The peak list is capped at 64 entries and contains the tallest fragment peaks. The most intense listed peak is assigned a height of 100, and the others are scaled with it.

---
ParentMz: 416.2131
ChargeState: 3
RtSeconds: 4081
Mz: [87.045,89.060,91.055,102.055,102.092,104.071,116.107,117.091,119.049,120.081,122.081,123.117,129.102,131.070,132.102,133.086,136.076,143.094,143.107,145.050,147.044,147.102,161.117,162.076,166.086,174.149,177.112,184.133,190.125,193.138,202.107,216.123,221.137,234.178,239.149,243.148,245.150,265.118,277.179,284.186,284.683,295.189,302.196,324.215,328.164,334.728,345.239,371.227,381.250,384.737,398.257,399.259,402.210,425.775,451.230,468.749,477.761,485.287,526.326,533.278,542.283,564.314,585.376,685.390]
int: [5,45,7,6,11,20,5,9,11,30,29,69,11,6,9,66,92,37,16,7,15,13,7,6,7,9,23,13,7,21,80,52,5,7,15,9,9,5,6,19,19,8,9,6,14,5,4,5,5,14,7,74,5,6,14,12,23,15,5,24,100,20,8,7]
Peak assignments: y1 +F (166.086); y3 +RE (451.230); y4 +L (564.314); y7 2+ +RSF (477.761); y8 2+ +E (542.283); y8-H2O 2+ (533.278); a2 (265.118); imm(E) (102.055); imm(F) (120.081); imm(Y) (136.076)
Proposed sequence: YERSFLREF [0.99]
Formula: C58H83N15O16
Calculated mass: 1245.6142 Da
Error: +2.6 ppm
Explained intensity: 26%
Bonds covered: 5 of 8
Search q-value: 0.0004
Protein: Anaphase-promoting complex subunit 2 (ANAPC2, Q9UJX6)
Organism: Homo sapiens

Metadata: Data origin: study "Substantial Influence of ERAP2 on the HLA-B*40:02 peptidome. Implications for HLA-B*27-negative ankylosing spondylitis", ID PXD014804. Sample origin: Homo sapiens. Keep in mind that nobody digested this sample with a protease before measuring it. The spectra come from Q Exactive, and fragmentation was by HCD.